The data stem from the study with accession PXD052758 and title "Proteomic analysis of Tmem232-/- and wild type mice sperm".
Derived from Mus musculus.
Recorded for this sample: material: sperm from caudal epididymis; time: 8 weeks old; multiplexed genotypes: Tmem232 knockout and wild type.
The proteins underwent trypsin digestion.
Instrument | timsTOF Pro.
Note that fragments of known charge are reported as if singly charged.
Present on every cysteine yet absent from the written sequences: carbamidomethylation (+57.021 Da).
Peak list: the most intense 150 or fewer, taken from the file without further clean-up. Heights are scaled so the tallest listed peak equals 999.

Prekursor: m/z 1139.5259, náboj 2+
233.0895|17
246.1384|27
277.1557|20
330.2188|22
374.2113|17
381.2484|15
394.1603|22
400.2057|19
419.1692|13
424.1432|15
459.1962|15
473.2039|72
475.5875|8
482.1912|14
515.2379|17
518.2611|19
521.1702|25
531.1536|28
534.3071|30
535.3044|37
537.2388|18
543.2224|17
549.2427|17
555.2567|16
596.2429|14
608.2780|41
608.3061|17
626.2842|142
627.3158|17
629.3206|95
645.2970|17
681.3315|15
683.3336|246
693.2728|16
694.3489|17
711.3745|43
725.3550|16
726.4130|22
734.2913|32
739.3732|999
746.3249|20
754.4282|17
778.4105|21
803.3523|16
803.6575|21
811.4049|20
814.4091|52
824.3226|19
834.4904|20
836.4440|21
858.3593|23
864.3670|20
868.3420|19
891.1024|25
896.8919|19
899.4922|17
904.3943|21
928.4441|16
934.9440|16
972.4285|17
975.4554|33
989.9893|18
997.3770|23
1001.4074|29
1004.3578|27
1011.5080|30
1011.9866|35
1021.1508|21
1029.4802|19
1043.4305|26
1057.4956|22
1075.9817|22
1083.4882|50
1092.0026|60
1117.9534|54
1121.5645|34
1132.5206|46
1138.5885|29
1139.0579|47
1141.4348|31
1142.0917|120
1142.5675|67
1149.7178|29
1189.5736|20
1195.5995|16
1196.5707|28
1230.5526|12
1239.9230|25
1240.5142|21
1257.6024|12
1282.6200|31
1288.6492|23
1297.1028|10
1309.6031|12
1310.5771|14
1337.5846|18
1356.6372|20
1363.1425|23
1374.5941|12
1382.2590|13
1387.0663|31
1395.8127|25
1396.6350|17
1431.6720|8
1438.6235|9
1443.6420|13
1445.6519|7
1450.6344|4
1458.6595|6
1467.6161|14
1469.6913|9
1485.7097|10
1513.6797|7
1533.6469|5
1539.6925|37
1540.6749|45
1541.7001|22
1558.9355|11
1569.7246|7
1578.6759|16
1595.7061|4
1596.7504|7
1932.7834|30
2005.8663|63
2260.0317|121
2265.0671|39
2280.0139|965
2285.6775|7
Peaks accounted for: 473.20 is y4, 683.33 is y6, 811.40 is y7, 1539.69 is y14, 555.26 is b5, 626.28 is b6, 739.37 is b7, 1083.49 is b10, 1309.60 is b12, 1595.71 is b15, 1337.58 is y12-H2O, 537.24 is b5-H2O, 608.28 is b6-H2O, 1450.63 is b14-NH3, 1578.68 is b15-NH3, 711.37 is a7, 518.26 is internal-PLYSG
Candidates: {"HSQTTAIPSCPEGTQPLYSGF": "90%"}
Precursor mass error: +0.0 ppm
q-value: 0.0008
From protein: Collagen alpha-3(IV) chain (Col4a3, Q9QZS0)
Observed mass: 2277.037 Da